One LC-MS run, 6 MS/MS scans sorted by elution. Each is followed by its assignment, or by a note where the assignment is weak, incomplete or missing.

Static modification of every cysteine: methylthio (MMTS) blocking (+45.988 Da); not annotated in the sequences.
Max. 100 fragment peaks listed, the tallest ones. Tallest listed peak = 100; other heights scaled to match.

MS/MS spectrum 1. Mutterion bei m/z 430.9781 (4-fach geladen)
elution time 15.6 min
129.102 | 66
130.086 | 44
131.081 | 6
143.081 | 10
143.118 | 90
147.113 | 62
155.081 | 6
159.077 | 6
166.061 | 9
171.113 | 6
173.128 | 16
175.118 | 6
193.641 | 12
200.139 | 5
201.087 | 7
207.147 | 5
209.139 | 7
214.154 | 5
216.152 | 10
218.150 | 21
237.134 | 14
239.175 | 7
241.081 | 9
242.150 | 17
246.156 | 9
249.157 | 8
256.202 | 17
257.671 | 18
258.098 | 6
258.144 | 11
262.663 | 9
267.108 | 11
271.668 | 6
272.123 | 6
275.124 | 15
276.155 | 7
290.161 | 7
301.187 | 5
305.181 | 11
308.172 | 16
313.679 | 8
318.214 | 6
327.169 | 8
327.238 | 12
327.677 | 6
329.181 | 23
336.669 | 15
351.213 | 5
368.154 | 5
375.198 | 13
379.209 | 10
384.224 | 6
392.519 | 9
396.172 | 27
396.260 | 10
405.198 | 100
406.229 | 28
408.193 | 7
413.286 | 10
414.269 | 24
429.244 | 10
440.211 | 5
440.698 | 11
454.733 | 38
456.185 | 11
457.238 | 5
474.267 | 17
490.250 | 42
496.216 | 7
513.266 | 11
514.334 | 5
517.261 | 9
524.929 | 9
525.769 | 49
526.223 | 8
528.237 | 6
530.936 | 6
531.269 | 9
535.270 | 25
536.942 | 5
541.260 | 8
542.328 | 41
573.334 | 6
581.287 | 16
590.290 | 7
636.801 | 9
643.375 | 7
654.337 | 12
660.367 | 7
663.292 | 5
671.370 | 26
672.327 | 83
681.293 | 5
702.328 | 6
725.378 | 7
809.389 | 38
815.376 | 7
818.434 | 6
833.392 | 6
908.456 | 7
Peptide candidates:
- LK(+14.02)ASQEAAVHHETSAK: probable, 90%
Error: -4.1 ppm | Bonds covered: 14 of 15
Peak identities: 129.102 [y1-18], 130.086 [y1-17], 131.081 [int. AS-28], 143.081 [int. AA], 143.118 [int. AV-28], 147.113 [y1], 159.077 [int. AS], 171.113 [int. AV], 200.139 [y2-18], 201.087 [int. EA], 209.139 [int. VH-28], 214.154 [int. K(+14.02)A], 218.150 [y2], 237.134 [int. VH], 239.175 [b2-17], 242.150 [int. AAV], 256.202 [b2], 262.663 [b5-18^2], 267.108 [int. HE], 271.668 [b5^2], 272.123 [int. EAA], 275.124 [int. HH], 301.187 [int. K(+14.02)AS], 305.181 [y3], 308.172 [int. AVH], 327.169 [y9^3], 327.238 [b3], 327.677 [b6-17^2], 336.669 [y6^2], 368.154 [int. HET], 379.209 [int. AAVH], 396.260 [b4-18], 405.198 [y7^2], 406.229 [y4], 414.269 [b4], 429.244 [int. K(+14.02)ASQ], 454.733 [y8^2], 490.250 [y9^2], 514.334 [a5], 517.261 [y5-18], 525.769 [y10^2], 535.270 [y5], 542.328 [b5], 581.287 [y11-18^2], 590.290 [y11^2], 643.375 [a6], 671.370 [b6], 672.327 [y6], 725.378 [b7-17], 809.389 [y7], 908.456 [y8]

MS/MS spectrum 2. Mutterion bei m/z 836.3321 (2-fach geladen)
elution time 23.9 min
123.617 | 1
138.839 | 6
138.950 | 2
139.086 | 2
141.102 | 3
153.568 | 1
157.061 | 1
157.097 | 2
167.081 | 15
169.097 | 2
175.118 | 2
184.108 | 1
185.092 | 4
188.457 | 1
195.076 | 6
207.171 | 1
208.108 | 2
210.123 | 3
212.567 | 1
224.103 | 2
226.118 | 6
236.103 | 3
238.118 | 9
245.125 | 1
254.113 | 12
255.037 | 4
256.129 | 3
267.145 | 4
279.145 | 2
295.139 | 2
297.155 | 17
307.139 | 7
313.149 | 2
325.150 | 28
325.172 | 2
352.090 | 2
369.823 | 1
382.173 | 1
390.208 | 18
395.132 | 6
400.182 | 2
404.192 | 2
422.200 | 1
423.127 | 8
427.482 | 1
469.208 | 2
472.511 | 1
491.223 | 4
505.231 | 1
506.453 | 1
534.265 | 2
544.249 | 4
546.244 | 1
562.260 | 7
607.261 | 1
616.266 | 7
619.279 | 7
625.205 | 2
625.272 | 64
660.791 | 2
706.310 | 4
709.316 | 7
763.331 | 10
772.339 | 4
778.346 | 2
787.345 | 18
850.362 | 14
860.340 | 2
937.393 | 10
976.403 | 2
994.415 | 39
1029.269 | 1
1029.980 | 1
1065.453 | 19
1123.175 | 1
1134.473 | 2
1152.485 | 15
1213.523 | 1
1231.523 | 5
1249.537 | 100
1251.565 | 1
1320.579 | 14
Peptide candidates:
- SS(+79.97)PAPSAGSSGSGGDGASR: probable, 90%
- S(+79.97)SPAPSAGSSGSGGDGASR: unlikely, 5%
Error: -2.2 ppm | Bonds covered: 15 of 18 | Source protein: COR domain-containing protein (Mp_1g27080, A0AAF6AUR5)
Peak identities for the first candidate: 141.102 [int. PA-28], 157.061 [b2-98], 157.097 [int. PS-28], 167.081 [int. PS-18], 169.097 [int. PA], 175.118 [y1], 185.092 [int. PS], 238.118 [int. APS-18], 245.125 [y2-17], 254.113 [b3-98], 255.037 [b2], 256.129 [int. APS], 313.149 [int. PSAG], 325.150 [b4-98], 352.090 [b3], 382.173 [y9^2], 390.208 [y4], 395.132 [a4], 400.182 [int. PSAGS], 422.200 [b5-98], 423.127 [b4], 505.231 [y5], 544.249 [y6-18], 562.260 [y6], 616.266 [y15-18^2], 619.279 [y7], 625.272 [y15^2], 660.791 [y16^2], 706.310 [y8], 709.316 [y17^2], 763.331 [y9], 787.345 [precursor-98^2], 850.362 [y10], 937.393 [y11], 976.403 [y12-18], 994.415 [y12], 1065.453 [y13], 1134.473 [y14-18], 1152.485 [y14], 1231.523 [y15-18], 1249.537 [y15], 1320.579 [y16]

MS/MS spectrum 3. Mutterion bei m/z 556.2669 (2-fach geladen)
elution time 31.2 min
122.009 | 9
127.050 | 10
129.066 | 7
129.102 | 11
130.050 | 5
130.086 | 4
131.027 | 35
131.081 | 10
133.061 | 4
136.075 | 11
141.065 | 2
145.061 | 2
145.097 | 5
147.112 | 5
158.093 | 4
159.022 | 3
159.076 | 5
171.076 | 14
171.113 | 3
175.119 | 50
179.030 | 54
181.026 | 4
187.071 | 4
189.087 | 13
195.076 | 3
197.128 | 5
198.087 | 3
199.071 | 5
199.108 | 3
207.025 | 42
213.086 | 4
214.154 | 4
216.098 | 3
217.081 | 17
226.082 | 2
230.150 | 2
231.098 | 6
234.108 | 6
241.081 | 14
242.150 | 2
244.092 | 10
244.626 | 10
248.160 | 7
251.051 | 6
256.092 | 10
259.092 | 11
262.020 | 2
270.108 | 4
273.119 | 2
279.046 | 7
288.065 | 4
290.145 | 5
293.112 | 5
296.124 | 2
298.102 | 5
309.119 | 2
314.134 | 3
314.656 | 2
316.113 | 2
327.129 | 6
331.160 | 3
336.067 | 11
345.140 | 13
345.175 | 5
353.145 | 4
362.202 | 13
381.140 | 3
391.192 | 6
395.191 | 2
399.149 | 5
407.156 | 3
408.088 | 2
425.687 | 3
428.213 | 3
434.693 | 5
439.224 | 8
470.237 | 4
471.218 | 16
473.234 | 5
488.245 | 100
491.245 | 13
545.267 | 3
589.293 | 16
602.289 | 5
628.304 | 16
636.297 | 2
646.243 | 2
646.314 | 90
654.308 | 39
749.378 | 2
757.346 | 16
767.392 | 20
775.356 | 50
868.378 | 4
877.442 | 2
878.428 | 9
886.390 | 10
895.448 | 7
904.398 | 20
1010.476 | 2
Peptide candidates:
- TDQIYENTK: confident, 99%
Error: -0.1 ppm | Bonds covered: 8 of 8
Peak identities: 129.102 [y1-18], 130.086 [y1-17], 136.075 [imm Y], 147.112 [y1], 189.087 [a2], 199.071 [b2-18], 217.081 [b2], 230.150 [y2-18], 248.160 [y2], 327.129 [b3-18], 345.140 [b3], 345.175 [y3-17], 362.202 [y3], 407.156 [int. YEN], 439.224 [y7-18^2], 473.234 [y4-18], 491.245 [y4], 636.297 [y5-18], 654.308 [y5], 749.378 [y6-18], 767.392 [y6], 877.442 [y7-18], 878.428 [y7-17], 895.448 [y7], 1010.476 [y8]

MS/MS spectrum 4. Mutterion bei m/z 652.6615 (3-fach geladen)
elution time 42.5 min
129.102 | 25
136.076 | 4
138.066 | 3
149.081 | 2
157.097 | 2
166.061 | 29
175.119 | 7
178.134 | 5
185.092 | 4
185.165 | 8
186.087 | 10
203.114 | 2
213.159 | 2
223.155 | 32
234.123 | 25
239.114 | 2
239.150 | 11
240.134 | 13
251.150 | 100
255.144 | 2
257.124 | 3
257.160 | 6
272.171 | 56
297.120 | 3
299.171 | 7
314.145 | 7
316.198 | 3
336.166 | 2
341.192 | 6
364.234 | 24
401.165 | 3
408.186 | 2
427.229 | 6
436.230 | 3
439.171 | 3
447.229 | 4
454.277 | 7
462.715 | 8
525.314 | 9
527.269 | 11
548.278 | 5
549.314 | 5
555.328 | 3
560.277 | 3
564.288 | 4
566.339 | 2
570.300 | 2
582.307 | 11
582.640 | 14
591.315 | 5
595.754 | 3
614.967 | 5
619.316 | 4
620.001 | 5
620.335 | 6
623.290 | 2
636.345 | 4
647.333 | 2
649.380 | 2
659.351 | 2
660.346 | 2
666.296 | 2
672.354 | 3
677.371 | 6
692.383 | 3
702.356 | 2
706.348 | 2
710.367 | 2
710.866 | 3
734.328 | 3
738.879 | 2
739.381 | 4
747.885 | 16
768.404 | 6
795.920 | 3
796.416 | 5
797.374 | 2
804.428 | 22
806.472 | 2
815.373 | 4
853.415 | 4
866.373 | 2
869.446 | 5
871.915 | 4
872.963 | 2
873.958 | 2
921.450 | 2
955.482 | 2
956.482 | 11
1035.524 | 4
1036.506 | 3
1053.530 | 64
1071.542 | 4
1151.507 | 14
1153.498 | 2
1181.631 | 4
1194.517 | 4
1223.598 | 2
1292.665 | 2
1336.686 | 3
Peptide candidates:
- LHIGQQKPSTDQAIS(+79.97)PR: confident, 99%
Error: +0.0 ppm | Bonds covered: 11 of 16 | Source protein: Uncharacterized protein (AXG93_625s1080, A0A176VC84)
Peak identities: 157.097 [int. PS-28], 175.119 [y1], 185.092 [int. PS], 186.087 [int. GQ], 223.155 [a2], 251.150 [b2], 255.144 [y2-17], 257.124 [int. QQ], 257.160 [int. QK], 272.171 [y2], 299.171 [int. IGQ], 314.145 [int. GQQ], 341.192 [y3-98], 364.234 [b3], 401.165 [int. PSTD], 427.229 [int. IGQQ], 436.230 [int. HIGQ], 439.171 [y3], 454.277 [y4-98], 525.314 [y5-98], 527.269 [y10-98^2], 549.314 [b5], 591.315 [y11-98^2], 614.967 [y16^3], 620.001 [precursor-98^3], 620.335 [precursor-98^3 iso1], 623.290 [y5], 649.380 [a6], 660.346 [b6-17], 677.371 [b6], 734.328 [y6-17], 747.885 [y14-98^2], 768.404 [y7-98], 804.428 [y15-98^2], 853.415 [y15^2], 866.373 [y7], 869.446 [y8-98], 872.963 [y16-98^2], 956.482 [y9-98], 1053.530 [y10-98], 1151.507 [y10], 1181.631 [y11-98]

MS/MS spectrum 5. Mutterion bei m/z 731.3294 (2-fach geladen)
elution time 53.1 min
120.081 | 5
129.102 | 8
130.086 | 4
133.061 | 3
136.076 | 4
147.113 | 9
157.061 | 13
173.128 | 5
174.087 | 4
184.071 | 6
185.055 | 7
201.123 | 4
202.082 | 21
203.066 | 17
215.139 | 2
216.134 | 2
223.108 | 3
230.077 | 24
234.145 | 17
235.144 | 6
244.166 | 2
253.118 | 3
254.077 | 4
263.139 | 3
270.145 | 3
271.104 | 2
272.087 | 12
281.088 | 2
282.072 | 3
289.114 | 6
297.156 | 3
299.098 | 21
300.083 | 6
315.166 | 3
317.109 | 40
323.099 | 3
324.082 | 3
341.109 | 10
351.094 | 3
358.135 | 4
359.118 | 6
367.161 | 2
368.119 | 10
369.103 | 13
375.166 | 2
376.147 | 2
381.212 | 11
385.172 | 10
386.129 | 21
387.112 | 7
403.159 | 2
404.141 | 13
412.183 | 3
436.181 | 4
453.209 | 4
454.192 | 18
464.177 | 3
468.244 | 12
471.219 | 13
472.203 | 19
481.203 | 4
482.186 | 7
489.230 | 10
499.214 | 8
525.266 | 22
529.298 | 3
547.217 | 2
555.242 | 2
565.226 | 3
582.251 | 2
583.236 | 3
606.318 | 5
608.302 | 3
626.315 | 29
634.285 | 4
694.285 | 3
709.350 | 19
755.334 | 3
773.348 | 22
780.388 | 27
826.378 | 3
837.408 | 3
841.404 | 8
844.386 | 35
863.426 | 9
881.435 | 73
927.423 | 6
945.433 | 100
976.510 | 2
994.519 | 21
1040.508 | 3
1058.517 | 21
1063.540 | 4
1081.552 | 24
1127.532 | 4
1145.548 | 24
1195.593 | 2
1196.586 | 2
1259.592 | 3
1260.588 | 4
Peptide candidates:
- SN(+0.98)NSITAM(+15.99)TGSFSK: likely, 65%
- SNN(+0.98)SITAM(+15.99)TGSFSK: unlikely, 30%
Source protein: Lipoyl-binding domain-containing protein (AXG93_2210s1080, A0A176VWN7)
Peak identities for the first candidate: 120.081 [imm F], 129.102 [y1-18], 130.086 [y1-17], 147.113 [y1], 173.128 [int. SI-28], 174.087 [int. NS-28], 184.071 [int. NS-18], 185.055 [b2-18], 201.123 [int. SI], 202.082 [int. NS], 203.066 [b2], 215.139 [int. IT], 216.134 [y2-18], 230.077 [int. N(+0.98)N], 234.145 [y2], 289.114 [a3], 297.156 [int. NSI-18], 299.098 [b3-18], 300.083 [b3-17], 315.166 [int. NSI], 317.109 [b3], 376.147 [a4], 381.212 [y3], 386.129 [b4-18], 387.112 [b4-17], 404.141 [b4], 468.244 [y4], 499.214 [b5-18], 525.266 [y5], 608.302 [y6-18], 626.315 [y6], 709.350 [y7-64], 755.334 [y7-18], 773.348 [y7], 780.388 [y8-64], 826.378 [y8-18], 844.386 [y8], 881.435 [y9-64], 927.423 [y9-18], 945.433 [y9], 994.519 [y10-64], 1040.508 [y10-18], 1058.517 [y10], 1081.552 [y11-64], 1127.532 [y11-18], 1145.548 [y11], 1195.593 [y12-64], 1259.592 [y12], 1260.588 [y12 iso1]

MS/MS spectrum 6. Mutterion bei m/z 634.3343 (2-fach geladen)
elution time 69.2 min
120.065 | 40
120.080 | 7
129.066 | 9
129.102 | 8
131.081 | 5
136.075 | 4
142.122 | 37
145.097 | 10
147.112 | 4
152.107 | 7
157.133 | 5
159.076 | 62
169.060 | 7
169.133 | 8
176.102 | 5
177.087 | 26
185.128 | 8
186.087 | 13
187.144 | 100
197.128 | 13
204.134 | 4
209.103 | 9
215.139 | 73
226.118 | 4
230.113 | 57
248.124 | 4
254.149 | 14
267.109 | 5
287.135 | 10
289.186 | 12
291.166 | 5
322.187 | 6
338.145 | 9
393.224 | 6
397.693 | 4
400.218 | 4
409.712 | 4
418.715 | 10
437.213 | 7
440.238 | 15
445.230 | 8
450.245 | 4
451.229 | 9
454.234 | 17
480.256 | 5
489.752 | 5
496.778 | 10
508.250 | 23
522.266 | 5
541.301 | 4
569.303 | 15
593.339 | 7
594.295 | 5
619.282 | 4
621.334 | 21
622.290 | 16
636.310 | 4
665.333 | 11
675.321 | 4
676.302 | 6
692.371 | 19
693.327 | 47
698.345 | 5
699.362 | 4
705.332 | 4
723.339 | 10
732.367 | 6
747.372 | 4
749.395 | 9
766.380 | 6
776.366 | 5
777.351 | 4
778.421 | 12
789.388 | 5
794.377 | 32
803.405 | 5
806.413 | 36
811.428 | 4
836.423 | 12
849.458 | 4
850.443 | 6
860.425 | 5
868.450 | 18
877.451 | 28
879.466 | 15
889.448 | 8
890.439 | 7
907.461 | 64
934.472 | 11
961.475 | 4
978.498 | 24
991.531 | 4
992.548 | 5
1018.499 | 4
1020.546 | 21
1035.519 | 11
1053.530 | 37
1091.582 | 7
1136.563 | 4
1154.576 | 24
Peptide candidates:
- ITGQGLEHAIAGT: confident, 99%
Error: -2.2 ppm | Bonds covered: 11 of 12
Peak identities: 120.065 [y1], 129.066 [int. AG], 157.133 [int. AI-28], 159.076 [y2-18], 177.087 [y2], 185.128 [int. AI], 186.087 [int. GQ], 187.144 [a2], 197.128 [b2-18], 209.103 [int. HA], 215.139 [b2], 230.113 [y3-18], 248.124 [y3], 254.149 [b3-18], 267.109 [int. EH], 287.135 [int. TGQ], 322.187 [int. HAI], 338.145 [int. EHA], 393.224 [int. HAIA], 400.218 [b4], 409.712 [b8-18^2], 418.715 [b8^2], 437.213 [int. GLEH], 445.230 [b9-18^2], 451.229 [int. LEHA], 454.234 [b9^2], 489.752 [y10-18^2], 569.303 [y6], 698.345 [y7], 699.362 [b7], 811.428 [y8], 836.423 [b8], 850.443 [y9-18], 868.450 [y9], 879.466 [a9], 889.448 [b9-18], 890.439 [b9-17], 907.461 [b9], 978.498 [y10-18], 992.548 [a10], 1020.546 [b10], 1035.519 [y11-18], 1053.530 [y11], 1091.582 [b11], 1136.563 [y12-18], 1154.576 [y12]

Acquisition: The sample is from Marchantia polymorpha. Proteins were cut into peptides with trypsin. Recorded with HCD fragmentation (instrument: Orbitrap Exploris 480).